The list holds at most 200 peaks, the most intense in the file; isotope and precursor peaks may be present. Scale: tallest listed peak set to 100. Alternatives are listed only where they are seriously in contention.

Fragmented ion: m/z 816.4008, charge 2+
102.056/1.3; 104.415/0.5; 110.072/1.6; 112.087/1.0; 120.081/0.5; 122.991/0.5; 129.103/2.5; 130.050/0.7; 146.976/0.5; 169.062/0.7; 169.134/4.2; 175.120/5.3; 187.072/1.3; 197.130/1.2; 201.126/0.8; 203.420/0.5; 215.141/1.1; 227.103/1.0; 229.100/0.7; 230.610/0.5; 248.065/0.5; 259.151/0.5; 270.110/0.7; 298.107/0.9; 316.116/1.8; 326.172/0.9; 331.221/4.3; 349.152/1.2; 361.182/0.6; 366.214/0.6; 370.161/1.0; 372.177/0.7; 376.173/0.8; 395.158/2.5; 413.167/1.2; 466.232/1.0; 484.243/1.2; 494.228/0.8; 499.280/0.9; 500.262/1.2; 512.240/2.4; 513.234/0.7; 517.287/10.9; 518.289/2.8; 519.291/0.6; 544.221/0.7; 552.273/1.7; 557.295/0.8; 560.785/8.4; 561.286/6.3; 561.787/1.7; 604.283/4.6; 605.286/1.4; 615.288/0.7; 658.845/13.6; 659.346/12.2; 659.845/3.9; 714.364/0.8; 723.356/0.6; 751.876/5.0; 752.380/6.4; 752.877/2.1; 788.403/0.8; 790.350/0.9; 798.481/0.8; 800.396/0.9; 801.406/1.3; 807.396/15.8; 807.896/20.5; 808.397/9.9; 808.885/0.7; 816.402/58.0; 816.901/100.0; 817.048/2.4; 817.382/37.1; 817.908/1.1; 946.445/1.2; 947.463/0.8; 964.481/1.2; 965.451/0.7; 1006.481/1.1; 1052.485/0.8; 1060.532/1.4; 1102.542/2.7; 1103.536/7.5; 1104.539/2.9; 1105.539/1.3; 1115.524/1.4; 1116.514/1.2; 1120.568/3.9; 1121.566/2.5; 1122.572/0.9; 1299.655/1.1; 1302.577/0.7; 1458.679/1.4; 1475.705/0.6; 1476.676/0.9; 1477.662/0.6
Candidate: EGEPVPMFIDGERR (prob. 99%)
Mods: none
Mass error: +5.9 ppm
Explained intensity: 82%
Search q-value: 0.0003
From protein: Tetratricopeptide repeat-containing protein (SAMN02745219_01512, A0A1M6FQ53)
Stretches of unproven order: P6-D10, G11-E12
Assignments: precursor^2 isotope at 816.901, precursor^2 at 816.402, precursor-NH3^2 at 807.896, precursor-H2O^2 at 807.396, y11^2 at 658.845, y11^2 isotope at 659.346, y4 at 517.287, precursor-NH3^2 isotope at 808.397, y9^2 at 560.785, y9-NH3 at 1103.536, y13^2 isotope at 752.380, y9^2 isotope at 561.286, y1 at 175.120, y13^2 at 751.876, internal PMFID at 604.283, y2 at 331.221, internal PV-CO at 169.134, y9 at 1120.568, y11^2 2nd isotope at 659.845, y9-NH3 isotope at 1104.539, y4 isotope at 518.289, y9-H2O at 1102.542, b4-H2O at 395.158, y9 isotope at 1121.566, b5 at 512.240, y13^2 2nd isotope at 752.877, b3 at 316.116, y9^2 2nd isotope at 561.787, y9-NH3^2 at 552.273, internal PMFID isotope at 605.286, b10 at 1115.524, b2 at 187.072, y9-NH3 2nd isotope at 1105.539, a1 at 102.056, a5 at 484.243, internal PV at 197.130, b4 at 413.167, y4-NH3 at 500.262, y11-NH3 at 1299.655, y8-NH3 at 1006.481, immonium R-NH3 at 112.087, internal EP at 227.103, b3-H2O at 298.107, y9 2nd isotope at 1122.572, y4-H2O at 499.280, internal EPV at 326.172, y12-H2O^2 at 714.364, internal PMF at 376.173, b5-H2O at 494.228, b2-H2O at 169.062, internal PM at 229.100, y5-NH3 at 615.288, y4 2nd isotope at 519.291, immonium F at 120.081

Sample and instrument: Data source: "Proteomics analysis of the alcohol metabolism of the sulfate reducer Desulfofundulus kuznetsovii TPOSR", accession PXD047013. Source organism: Desulfofundulus sp. TPOSR. Sample conditions: strain: TPOSR (DSM 110707); genome: GCF_011393055.1; material: cells; treatment: lactate (20 mM) as electron donor; time: mid-exponential phase. The proteins had been digested by trypsin. Instrument: Orbitrap Exploris 480; fragmentation: HCD.